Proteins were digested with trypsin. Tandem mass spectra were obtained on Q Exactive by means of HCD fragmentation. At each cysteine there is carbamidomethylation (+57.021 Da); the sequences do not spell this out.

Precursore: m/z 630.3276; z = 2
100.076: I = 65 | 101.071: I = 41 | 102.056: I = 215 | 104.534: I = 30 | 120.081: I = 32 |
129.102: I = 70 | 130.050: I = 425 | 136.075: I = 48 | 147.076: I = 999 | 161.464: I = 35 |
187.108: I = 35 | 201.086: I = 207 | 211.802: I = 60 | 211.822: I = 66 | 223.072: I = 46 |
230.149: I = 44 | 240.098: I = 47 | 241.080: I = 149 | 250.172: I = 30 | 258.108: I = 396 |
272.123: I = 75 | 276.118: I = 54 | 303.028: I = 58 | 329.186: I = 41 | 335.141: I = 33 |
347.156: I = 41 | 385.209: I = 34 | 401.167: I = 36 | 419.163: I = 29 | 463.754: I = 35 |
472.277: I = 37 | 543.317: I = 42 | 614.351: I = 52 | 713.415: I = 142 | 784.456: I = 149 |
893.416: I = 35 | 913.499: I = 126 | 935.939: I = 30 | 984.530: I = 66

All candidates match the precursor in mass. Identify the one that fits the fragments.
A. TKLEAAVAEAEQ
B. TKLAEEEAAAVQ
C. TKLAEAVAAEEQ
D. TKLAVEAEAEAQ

A - TKLEAAVAEAEQ. Count of matched b and y ions: 11 for A, 3 for B, 8 for C and 5 for D.

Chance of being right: 99%
Assigned peaks: y1 at 147.076; y1-NH3 at 130.050; y2-H2O at 258.108; immonium E at 102.056; int(EA) at 201.086; b8 at 784.456; b7 at 713.415; b9 at 913.499; int(EAA) at 272.123; b10 at 984.530; y2 at 276.118; b6 at 614.351; b2 at 230.149; b5 at 543.317; immonium Q at 101.071; y3 at 347.156; b4 at 472.277; int(AEAE) at 401.167; int(LEAA) at 385.209